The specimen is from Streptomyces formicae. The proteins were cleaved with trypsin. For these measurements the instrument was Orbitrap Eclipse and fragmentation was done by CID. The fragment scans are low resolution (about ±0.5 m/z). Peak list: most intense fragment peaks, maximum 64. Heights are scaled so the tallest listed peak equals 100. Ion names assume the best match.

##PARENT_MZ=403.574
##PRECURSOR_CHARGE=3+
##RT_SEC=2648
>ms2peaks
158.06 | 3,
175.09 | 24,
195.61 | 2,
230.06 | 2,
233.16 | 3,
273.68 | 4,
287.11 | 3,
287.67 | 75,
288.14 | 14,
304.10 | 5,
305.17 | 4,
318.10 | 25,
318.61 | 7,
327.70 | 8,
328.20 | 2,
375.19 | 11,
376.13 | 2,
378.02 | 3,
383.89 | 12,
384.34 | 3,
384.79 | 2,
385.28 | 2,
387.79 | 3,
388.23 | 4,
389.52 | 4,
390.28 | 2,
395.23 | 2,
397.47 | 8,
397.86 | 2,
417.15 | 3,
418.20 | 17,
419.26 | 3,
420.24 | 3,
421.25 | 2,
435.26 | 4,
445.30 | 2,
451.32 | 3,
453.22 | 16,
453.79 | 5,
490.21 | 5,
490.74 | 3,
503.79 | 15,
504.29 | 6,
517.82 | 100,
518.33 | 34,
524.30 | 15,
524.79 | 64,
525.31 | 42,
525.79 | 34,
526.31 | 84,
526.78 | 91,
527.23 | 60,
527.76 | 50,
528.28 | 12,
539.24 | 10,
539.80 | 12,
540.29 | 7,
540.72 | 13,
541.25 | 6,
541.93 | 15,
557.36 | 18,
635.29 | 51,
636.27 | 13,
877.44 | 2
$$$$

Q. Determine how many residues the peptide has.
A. The peptide is 7 residues long.

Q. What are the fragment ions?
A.
- 175.09: y1
- 304.10: y2
- 375.19: y3
- 635.29: y5
- 318.10: y5 2+
- 418.20: b1
- 287.67: b2 2+
- 453.22: b5 2+
- 517.82: b6 2+
- 158.06: y1-NH3
- 287.11: y2-NH3
- 557.36: b2-NH3
- 376.13: y3 iso1
- 419.26: b1 iso1
- 636.27: y5 iso1

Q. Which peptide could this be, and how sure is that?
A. [TMTpro]-LRPYAER
Confidence: high, 95%

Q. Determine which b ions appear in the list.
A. b1, b2, b5 and b6.

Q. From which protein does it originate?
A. Large ribosomal subunit protein bL17 (rplQ, A0A291QDQ5), residues 44 to 50.

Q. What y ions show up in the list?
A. y1, y2, y3 and y5.

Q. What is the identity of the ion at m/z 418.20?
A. The signal at m/z 418.20 is annotated b1: the first residue (L), charge 1+.